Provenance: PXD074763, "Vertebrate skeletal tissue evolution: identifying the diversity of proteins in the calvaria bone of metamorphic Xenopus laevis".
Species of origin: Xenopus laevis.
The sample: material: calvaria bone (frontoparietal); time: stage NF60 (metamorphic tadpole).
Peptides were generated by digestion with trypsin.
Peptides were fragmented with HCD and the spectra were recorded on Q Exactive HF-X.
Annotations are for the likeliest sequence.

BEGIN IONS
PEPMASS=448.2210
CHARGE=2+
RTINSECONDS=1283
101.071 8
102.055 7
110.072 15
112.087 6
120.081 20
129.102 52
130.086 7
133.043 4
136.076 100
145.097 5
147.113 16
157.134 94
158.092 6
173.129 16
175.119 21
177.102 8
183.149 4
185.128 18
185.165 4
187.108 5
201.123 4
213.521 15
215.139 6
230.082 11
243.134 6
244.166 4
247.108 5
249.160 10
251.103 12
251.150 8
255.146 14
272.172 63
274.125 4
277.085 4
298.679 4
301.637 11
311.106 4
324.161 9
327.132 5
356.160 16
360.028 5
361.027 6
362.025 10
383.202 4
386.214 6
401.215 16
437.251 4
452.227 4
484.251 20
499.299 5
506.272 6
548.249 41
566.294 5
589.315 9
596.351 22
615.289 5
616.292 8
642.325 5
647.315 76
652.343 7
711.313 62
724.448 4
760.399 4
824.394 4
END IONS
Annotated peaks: 175.12 y1 +R; 272.17 y2 +P; 401.22 y3 +E; 548.25 y4 +M[+15.9949]; 711.31 y5 +Y; 356.16 y5 2+; 824.39 y6 +L; 185.13 b2 +AL; 158.09 y1-NH3; 255.15 y2-NH3; 383.20 y3-H2O; 484.25 y4-CH4SO; 647.32 y5-CH4SO; 324.16 y5-CH4SO 2+; 760.40 y6-CH4SO; 157.13 a2; 311.11 int YM[+15.9949]; 102.06 imm E; 112.09 imm R-NH3; 136.08 imm Y
Possible sequences:
1. ALYM[+15.9949]EPR [99%]
Molecular formula: C39H62N10O12S
Monoisotopic mass: 894.4269 Da
Mass error: +0.6 ppm
Order not fixed by the main ion series: none
Probable co-eluting peptide: M[+15.9949]ENIIKPINPR (3+), giving 277.09 b2; 386.21 y3; 499.30 y4; 596.35 y5; 724.45 y6